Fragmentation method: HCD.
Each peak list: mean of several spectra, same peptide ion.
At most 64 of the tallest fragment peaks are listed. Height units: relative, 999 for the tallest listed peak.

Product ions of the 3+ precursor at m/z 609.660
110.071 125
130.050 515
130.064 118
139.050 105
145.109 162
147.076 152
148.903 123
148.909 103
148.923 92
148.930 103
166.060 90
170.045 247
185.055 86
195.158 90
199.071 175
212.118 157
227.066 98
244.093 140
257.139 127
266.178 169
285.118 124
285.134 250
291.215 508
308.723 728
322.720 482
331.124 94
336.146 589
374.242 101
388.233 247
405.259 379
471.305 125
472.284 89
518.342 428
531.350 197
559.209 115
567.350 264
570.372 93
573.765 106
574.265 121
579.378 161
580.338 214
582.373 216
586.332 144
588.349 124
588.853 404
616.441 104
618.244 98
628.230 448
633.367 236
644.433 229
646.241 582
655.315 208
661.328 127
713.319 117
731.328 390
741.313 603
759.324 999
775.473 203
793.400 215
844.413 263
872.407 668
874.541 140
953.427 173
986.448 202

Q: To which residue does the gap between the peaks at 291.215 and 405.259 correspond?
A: The gap comes to 114.044. The residue that fits is asparagine (N), residue mass 114.043.

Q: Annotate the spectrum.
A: y1 +K(+144.10) (291.215), y2 +N (405.259), y3 +L (518.342), y4 +D (633.367), y5 +C(+57.02) (793.400), y6 +C(+57.02) (953.427), b2 +(+144.10)-K(+144.10)N (531.350), b2++ (266.178), b3 +I (644.433), b3++ (322.720), b4 +M (775.473), b5 +V (874.541), b8++ +C(+57.02)C(+57.02)D (655.315), a3 (616.441), intact tag (145.109)

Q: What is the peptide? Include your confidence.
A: (+144.10)-K(+144.10)NIMVC(+57.02)C(+57.02)DLNK(+144.10) - 99%

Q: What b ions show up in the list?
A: b2, b3, b4, b5 and b8.

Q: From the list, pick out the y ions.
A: y1, y2, y3, y4, y5 and y6.

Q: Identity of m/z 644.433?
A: What appears at m/z 644.433 is b3, namely the first 3 residues (KNI), charge 1+.